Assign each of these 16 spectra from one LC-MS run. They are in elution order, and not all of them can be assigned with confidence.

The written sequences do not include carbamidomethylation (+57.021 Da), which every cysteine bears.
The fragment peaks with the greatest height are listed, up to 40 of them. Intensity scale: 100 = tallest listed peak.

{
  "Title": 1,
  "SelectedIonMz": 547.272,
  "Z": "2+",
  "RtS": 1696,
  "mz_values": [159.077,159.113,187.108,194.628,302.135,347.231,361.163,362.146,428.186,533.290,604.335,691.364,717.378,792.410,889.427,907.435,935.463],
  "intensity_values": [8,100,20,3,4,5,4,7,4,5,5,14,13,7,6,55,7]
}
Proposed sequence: SVDTSAADTVK
Conf.: high, 99%
Fragment assignments: SA internal (159.077), a(2) (159.113), b(2) (187.108), b(3) (302.135), y(3) (347.231), y(5) (533.290), y(6) (604.335), y(7) (691.364), y(8) (792.410), y(9)-H2O (889.427), y(9) (907.435)

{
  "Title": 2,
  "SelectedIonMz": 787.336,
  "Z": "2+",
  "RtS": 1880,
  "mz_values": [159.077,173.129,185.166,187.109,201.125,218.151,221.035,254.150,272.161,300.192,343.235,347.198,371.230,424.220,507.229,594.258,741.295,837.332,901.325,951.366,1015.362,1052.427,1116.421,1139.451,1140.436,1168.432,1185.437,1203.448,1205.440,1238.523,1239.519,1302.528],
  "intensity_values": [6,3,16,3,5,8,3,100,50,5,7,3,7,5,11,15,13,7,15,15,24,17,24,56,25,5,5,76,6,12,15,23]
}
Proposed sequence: ASIVSTNCM[+15.9949]SCEAK
Conf.: high, 99%
Fragment assignments: b(2) (159.077), VS internal (187.109), y(2)-NH3 (201.125), y(2) (218.151), b(3)-H2O (254.150), b(3) (272.161), SIV internal (300.192), a(4) (343.235), y(3) (347.198), b(4) (371.230), y(4) (507.229), y(5) (594.258), y(6) (741.295), y(7)-CH4SO (837.332), y(7) (901.325), y(8)-CH4SO (951.366), y(8) (1015.362), y(9) (1116.421), y(10)-CH4SO (1139.451), y(10)-H2O (1185.437), y(10) (1203.448), y(11)-CH4SO (1238.523), y(11)-CH4SO isotope (1239.519), y(11) (1302.528)

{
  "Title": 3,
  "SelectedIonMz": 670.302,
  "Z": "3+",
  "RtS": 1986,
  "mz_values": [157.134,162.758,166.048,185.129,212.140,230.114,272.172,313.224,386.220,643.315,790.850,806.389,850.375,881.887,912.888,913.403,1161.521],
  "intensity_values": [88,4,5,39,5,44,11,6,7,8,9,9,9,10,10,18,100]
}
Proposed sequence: AIEDSGM[+15.9949]KPEEYQENPR
Conf.: fairly high, 90%
Fragment assignments: a(2) (157.134), b(2) (185.129), y(2) (272.172), y(3) (386.220), y(5) (643.315), y(13)++ (790.850), y(6) (806.389), y(15)++ (912.888), y(9) (1161.521)

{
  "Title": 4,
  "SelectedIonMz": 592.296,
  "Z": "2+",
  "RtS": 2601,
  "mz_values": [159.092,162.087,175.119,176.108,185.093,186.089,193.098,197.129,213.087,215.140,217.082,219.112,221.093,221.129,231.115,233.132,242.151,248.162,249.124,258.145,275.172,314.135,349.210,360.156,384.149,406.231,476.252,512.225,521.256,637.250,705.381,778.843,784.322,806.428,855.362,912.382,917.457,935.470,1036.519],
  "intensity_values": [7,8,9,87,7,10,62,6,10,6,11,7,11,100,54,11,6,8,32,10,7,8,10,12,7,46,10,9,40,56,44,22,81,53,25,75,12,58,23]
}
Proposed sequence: FTETLADGTTK
Conf.: high, 99%
Fragment assignments: TL-H2O internal (197.129), TL internal (215.140), a(2) (221.129), b(2)-H2O (231.115), y(2) (248.162), b(2) (249.124), y(3) (349.210), b(3)-H2O (360.156), y(4) (406.231), y(5) (521.256), y(7) (705.381), y(8) (806.428), y(9)-H2O (917.457), y(9) (935.470), y(10) (1036.519)

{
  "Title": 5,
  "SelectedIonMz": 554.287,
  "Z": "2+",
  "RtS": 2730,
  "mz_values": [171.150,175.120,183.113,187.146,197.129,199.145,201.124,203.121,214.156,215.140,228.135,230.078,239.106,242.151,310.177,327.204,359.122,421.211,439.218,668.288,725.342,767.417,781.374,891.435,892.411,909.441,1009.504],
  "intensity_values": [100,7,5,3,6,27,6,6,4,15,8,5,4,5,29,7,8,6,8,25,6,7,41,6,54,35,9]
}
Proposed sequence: VVQLNDEYK
Conf.: high, 99%
Fragment assignments: a(2) (171.150), b(2) (199.145), QL-CO internal (214.156), VQ internal (228.135), ND internal (230.078), QL internal (242.151), y(2) (310.177), b(3) (327.204), NDE internal (359.122), y(3)-H2O (421.211), y(3) (439.218), y(5) (668.288), y(6) (781.374), y(7)-NH3 (892.411), y(7) (909.441)

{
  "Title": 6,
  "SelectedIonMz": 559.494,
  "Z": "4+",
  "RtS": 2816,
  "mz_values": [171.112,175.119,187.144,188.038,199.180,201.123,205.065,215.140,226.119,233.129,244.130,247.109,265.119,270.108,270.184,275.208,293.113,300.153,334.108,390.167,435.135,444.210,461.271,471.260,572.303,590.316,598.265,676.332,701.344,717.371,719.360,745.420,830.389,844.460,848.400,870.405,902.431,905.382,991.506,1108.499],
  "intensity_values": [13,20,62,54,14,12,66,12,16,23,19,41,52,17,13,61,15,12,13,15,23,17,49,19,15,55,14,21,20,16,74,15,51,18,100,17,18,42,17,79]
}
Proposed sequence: GM[+15.9949]EYCIDKNPYEEEGEKK
Conf.: fairly high, 90%
Fragment assignments: b(2) (205.065), DK internal (244.130), EY-CO internal (265.119), b(3)-CH4SO (270.108), y(2) (275.208), EY internal (293.113), b(3) (334.108), PYE internal (390.167), EGEK internal (444.210), y(4) (461.271), IDKN internal (471.260), y(5)-H2O (572.303), y(5) (590.316), y(6)-H2O (701.344), y(6) (719.360), y(7)-H2O (830.389), y(7) (848.400)

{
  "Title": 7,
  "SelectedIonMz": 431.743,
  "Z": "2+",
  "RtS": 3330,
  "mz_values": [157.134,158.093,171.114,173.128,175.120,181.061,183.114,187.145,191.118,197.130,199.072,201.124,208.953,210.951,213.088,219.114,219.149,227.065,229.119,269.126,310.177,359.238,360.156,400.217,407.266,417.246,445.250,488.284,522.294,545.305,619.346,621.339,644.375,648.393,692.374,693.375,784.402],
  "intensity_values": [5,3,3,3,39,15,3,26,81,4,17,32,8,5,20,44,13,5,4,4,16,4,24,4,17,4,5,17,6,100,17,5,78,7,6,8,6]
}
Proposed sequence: AFVGALER
Conf.: high, 99%
Fragment assignments: y(1)-NH3 (158.093), y(1) (175.120), a(2) (191.118), b(2) (219.114), y(3)-NH3 (400.217), y(3) (417.246), y(4) (488.284), y(5) (545.305), y(6) (644.375)

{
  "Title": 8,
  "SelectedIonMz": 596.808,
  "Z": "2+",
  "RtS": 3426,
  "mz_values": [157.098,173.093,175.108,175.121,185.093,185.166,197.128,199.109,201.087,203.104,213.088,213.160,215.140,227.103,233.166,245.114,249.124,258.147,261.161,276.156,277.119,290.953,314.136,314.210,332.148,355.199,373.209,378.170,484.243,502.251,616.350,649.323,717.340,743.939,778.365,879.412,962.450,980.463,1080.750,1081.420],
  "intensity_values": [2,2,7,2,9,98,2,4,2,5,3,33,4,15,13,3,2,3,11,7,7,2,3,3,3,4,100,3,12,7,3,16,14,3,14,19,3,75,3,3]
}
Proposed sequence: VITTEFEPEK
Conf.: high, 99%
Fragment assignments: TT-CO internal (175.108), TT-H2O internal (185.093), a(2) (185.166), IT-H2O internal (197.128), EP-CO internal (199.109), TT internal (203.104), b(2) (213.160), IT internal (215.140), EP internal (227.103), EF-CO internal (249.124), y(2)-H2O (258.147), y(2) (276.156), EF internal (277.119), TTE-H2O internal (314.136), b(3) (314.210), TTE internal (332.148), y(3)-H2O (355.199), y(3) (373.209), TEF internal (378.170), y(4)-H2O (484.243), y(4) (502.251), y(5) (649.323), y(6) (778.365), y(7) (879.412), y(8)-H2O (962.450), y(8) (980.463)

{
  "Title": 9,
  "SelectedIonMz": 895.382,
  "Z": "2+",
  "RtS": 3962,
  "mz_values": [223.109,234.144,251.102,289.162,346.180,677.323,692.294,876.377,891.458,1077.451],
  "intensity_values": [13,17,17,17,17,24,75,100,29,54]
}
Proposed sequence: YSLDAYSNPSPMDDSK
Conf.: fairly high, 90%
Fragment assignments: a(2) (223.109), y(2) (234.144), b(2) (251.102), b(3)-H2O (346.180), y(6) (692.294), y(8) (876.377), y(10) (1077.451)

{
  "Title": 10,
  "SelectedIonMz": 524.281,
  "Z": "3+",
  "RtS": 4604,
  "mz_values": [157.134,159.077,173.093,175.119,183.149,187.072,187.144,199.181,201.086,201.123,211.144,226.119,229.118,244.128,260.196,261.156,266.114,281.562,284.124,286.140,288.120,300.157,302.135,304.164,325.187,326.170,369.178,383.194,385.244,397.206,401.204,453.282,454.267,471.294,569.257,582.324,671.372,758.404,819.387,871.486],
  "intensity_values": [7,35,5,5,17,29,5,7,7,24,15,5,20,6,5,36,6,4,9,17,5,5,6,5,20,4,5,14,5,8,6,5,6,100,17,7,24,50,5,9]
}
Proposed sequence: GEVEATIISAEPLNK
Conf.: high, 99%
Fragment assignments: a(2) (159.077), AT internal (173.093), PL-CO internal (183.149), b(2) (187.072), EA internal (201.086), IS internal (201.123), PL internal (211.144), EV internal (229.118), y(2)-NH3 (244.128), y(2) (261.156), EAT-H2O internal (284.124), b(3) (286.140), SAE internal (288.120), VEA internal (300.157), EAT internal (302.135), PLN internal (325.187), IISA internal (385.244), VEAT internal (401.204), y(4)-H2O (453.282), y(4)-NH3 (454.267), y(4) (471.294), b(6)-H2O (569.257), y(5)-H2O (582.324), y(6) (671.372), y(7) (758.404), y(8) (871.486)

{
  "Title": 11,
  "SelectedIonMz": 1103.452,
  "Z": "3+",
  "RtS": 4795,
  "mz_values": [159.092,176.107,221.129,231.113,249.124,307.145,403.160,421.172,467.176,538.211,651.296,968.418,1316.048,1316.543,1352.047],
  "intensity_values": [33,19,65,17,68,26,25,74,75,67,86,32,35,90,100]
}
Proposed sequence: FTGDWATGYCSTHNYGSGQSYTSELACCK
Conf.: fairly high, 90%
Fragment assignments: immonium W (159.092), a(2) (221.129), b(2)-H2O (231.113), b(2) (249.124), y(2) (307.145), b(4)-H2O (403.160), b(4) (421.172), y(3) (467.176), y(4) (538.211), y(5) (651.296), y(8) (968.418)

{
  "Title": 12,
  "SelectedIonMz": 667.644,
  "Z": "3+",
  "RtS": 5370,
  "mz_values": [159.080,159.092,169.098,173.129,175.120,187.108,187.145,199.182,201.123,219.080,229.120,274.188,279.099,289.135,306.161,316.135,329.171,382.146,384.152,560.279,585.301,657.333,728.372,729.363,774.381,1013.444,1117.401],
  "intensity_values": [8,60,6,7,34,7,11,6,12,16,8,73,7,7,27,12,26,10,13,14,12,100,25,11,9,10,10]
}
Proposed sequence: AM[+15.9949]YIGGVYDTWAPGGGDVR
Conf.: low, 45%
Not ruled out: AM[+15.9949]YLGGVYDTWAPGGGDVR - low, 45%
I/L variants: identical fragment masses.
Fragment assignments, taking the likeliest candidate: immonium W (159.092), AP internal (169.098), y(1) (175.120), b(2) (219.080), y(2) (274.188), YD internal (279.099), y(7)++ (329.171), b(3) (382.146), PGGGD internal (384.152), y(6) (560.279), y(7) (657.333), y(8) (728.372)

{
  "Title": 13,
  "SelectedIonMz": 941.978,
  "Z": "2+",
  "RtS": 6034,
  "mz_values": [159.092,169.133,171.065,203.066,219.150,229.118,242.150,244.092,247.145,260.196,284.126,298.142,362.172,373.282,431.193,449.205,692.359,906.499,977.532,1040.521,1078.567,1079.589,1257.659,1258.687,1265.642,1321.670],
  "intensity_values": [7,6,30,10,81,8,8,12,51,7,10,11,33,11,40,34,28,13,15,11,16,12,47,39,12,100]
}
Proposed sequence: FVDSLGGETATIM[+15.9949]GDLLK
Conf.: high, 99%
Fragment assignments: DS internal (203.066), a(2) (219.150), DL internal (229.118), GGE internal (244.092), b(2) (247.145), y(2) (260.196), b(3) (362.172), y(3) (373.282), b(4)-H2O (431.193), b(4) (449.205), y(6) (692.359), y(8) (906.499), y(9) (977.532), y(10) (1078.567), y(13) (1321.670)

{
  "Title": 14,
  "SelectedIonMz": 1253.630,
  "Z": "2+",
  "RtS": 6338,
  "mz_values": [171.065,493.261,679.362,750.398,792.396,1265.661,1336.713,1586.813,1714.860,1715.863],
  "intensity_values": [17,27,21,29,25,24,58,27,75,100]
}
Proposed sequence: AGLSSYNVGASYATGPLFASVTSASK
Conf.: fairly high, 90%
Fragment assignments: y(5) (493.261), y(7) (679.362), y(8) (750.398), b(8) (792.396), y(13) (1265.661), y(14) (1336.713), y(16) (1586.813), y(18) (1714.860), y(18) isotope (1715.863)

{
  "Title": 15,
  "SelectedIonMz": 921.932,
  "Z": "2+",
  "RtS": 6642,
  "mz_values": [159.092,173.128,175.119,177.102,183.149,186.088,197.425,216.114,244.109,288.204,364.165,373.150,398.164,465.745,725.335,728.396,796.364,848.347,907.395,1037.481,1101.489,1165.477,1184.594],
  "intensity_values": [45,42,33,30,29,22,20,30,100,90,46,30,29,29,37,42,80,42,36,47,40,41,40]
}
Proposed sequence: GWEGQTFLQAVDFCGK
Conf.: fairly high, 90%
Fragment assignments: immonium W (159.092), GQ internal (186.088), a(2) (216.114), b(2) (244.109), y(3) (364.165), b(3) (373.150), y(6) (725.335), y(7) (796.364), y(8)-NH3 (907.395), b(10)-NH3 (1101.489), y(10) (1184.594)

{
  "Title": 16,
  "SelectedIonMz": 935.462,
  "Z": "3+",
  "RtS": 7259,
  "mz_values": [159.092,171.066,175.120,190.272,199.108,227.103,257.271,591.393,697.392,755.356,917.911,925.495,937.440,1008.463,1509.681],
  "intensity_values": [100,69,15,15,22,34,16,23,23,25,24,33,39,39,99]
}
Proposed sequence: QLIDQVVEWALPESTSADEVSCTVK
Conf.: low, 60%
Not ruled out: something else - low, 40%
Fragment assignments: immonium W (159.092), PE-CO internal (199.108), PE internal (227.103), b(6) (697.392), y(14)++ (755.356), b(8) (925.495), y(8) (937.440), y(9) (1008.463), y(14) (1509.681)

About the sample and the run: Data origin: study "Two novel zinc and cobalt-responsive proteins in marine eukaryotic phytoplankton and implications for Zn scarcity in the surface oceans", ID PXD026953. Log-phase biomass pooled from duplicate cultures; SDS/HEPES lysis, DTT/iodoacetamide, magnetic bead (SP3-like) cleanup, overnight trypsin digestion; reverse-phase LC-MS/MS on a Q Exactive, technical triplicate injections, spectral counting. Sample details: organism: Thalassiosira pseudonana; strain: CCMP1335; material: whole cells; treatment: cobalt added (no zinc); time: log phase; medium: EDTA-buffered trace metal seawater medium. Digestion: trypsin. Which instrument? Q Exactive.